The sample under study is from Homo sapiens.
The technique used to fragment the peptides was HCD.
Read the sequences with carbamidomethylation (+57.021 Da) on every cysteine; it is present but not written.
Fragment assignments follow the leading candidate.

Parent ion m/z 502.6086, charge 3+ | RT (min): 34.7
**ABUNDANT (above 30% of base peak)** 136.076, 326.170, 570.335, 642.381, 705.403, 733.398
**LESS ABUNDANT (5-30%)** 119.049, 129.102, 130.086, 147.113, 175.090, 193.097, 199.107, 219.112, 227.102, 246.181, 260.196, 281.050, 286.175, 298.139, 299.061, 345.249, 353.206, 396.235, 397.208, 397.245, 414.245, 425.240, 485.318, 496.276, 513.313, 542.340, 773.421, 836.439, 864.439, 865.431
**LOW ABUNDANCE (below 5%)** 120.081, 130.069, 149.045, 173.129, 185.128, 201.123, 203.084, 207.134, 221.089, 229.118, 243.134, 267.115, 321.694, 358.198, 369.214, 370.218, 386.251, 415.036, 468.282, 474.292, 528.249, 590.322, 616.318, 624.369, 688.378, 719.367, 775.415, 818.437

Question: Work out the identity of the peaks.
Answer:
* 147.113 = y1 +K
* 246.181 = y2 +V
* 345.249 = y3 +V
* 173.129 = y3++
* 474.292 = y4 +E
* 286.175 = y5++ +P
* 642.381 = y6 +A
* 321.694 = y6++
* 773.421 = y7 +M
* 414.245 = b4
* 513.313 = b5 +V
* 570.335 = b6 +G
* 733.398 = b7 +Y
* 864.439 = b8 +M
* 129.102 = y1-H2O
* 130.086 = y1-NH3
* 624.369 = y6-H2O
* 396.235 = b4-H2O
* 358.198 = b7-H2O++
* 386.251 = a4
* 485.318 = a5
* 542.340 = a6
* 705.403 = a7
* 836.439 = a8
* 175.090 = internal MA-CO
* 199.107 = internal PE-CO
* 201.123 = internal TV
* 203.084 = internal MA
* 227.102 = internal PE
* 229.118 = internal EV
* 298.139 = internal APE
* 326.170 = internal PEV
* 397.208 = internal APEV
* 425.240 = internal PEVV
* 136.076 = immonium Y

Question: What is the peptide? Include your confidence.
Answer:
#1 RVGTVGYMAPEVVK: 0.99